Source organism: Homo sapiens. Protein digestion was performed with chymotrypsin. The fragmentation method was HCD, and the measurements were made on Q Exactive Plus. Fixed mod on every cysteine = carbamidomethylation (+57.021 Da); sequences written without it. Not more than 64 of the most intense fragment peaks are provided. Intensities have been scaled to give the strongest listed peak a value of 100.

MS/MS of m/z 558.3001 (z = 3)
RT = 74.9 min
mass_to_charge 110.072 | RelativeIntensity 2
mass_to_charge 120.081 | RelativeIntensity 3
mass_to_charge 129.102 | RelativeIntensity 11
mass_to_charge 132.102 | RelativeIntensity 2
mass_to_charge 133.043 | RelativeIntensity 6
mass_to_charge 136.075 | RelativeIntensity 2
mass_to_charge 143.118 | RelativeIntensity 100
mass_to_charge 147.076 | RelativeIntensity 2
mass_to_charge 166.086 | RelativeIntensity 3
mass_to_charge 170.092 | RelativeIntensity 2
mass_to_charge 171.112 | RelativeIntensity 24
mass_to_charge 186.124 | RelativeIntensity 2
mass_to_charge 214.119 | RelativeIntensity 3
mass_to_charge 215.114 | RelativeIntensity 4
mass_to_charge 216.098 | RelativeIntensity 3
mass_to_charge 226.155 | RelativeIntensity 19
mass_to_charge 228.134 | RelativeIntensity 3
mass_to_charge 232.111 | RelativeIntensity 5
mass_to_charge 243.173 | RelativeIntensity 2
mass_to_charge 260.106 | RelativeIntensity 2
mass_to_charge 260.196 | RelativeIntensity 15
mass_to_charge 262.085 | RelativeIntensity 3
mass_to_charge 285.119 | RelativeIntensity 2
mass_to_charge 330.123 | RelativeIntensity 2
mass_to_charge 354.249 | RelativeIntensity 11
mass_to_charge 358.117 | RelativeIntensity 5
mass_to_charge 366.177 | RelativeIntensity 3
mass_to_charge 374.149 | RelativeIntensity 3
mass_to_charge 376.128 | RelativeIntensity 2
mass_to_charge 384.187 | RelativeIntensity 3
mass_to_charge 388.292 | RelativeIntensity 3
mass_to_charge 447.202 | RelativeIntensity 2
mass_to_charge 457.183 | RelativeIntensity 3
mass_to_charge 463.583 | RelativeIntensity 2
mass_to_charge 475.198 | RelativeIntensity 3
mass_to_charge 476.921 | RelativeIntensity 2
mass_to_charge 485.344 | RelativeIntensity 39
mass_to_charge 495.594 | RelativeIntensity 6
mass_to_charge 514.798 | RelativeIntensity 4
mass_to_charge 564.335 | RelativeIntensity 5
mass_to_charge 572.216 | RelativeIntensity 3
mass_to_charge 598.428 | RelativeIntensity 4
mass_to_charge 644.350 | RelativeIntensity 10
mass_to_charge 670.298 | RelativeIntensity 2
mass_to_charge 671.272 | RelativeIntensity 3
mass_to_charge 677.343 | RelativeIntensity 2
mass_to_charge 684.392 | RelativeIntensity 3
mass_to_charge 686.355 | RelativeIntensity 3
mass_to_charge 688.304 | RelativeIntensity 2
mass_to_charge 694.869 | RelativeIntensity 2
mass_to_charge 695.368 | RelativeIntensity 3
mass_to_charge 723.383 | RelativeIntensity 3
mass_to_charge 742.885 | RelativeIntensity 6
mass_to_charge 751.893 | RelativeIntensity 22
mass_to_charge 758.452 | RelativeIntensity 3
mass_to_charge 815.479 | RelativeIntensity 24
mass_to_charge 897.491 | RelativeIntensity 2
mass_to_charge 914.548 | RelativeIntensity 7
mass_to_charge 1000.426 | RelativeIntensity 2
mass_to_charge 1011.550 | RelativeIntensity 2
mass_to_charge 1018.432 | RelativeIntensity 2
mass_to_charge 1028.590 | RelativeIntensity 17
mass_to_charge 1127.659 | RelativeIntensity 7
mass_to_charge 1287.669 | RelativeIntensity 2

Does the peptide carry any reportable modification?
No, nothing to report.

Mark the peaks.
132.102 -> y1+, 260.196 -> y2+, 388.292 -> y3+, 485.344 -> y4+, 243.173 -> y4++, 598.428 -> y5+, 758.452 -> y6+, 815.479 -> y7+, 914.548 -> y8+, 1028.590 -> y9+, 514.798 -> y9++, 1127.659 -> y10+, 564.335 -> y10++, 644.350 -> y11++, 694.869 -> y12++, 723.383 -> y13++, 751.893 -> y14++, 171.112 -> b2+, 228.134 -> b3+, 686.355 -> y12-NH3++, 742.885 -> y14-H2O++, 143.118 -> a2+, 186.124 -> int VN-CO, 214.119 -> int VN, 216.098 -> int GGT, 226.155 -> int PK, 232.111 -> int CV-CO, 260.106 -> int CV, 262.085 -> int TC, 354.249 -> int PKK, 374.149 -> int CVN, 376.128 -> int GGTC, 475.198 -> int TCVN, 133.043 -> Imm-C(cam), 695.368 -> y12++ isotope

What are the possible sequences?
GLGGTCVNVGCIPKKL
Confidence in the match: 99%
Alternatives: none close

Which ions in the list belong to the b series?
b2 and b3.

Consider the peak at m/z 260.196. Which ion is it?
What appears at m/z 260.196 is y2+, namely the last 2 residues (KL), charge 1+.

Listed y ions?
y1, y2, y3, y4, y5, y6, y7, y8, y9, y10, y11, y12, y13 and y14.

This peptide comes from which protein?
Thioredoxin reductase 2, mitochondrial (TXNRD2, Q9NNW7), residues 81 to 96 (shared; other genes: 2).